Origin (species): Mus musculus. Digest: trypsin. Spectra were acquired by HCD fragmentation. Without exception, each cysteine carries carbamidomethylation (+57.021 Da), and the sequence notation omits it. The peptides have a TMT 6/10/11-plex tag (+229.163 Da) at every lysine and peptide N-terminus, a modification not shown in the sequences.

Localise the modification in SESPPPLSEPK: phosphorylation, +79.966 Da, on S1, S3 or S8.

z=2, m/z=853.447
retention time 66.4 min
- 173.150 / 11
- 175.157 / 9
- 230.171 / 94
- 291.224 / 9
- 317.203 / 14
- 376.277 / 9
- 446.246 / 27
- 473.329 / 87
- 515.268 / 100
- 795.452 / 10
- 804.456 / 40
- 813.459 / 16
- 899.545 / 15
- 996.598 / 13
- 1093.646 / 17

When tested against b1 at 317.203 and b2 at 446.246, the placement at S3 holds and the placement at S1 does not. For y6 at 899.545, y7 at 996.598 and y8 at 1093.646, S3 gives a match and placement on S8 gives none. Answer: S3 (SES[+79.9663]PPPLSEPK).

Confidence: 99%
Peak identities: 376.28 is y1, 473.33 is y2, 899.55 is y6, 996.60 is y7, 1093.65 is y8, 317.20 is b1, 446.25 is b2, 515.27 is b3-H3PO4, 804.46 is precursor-H3PO4^2, 230.17 is intact tag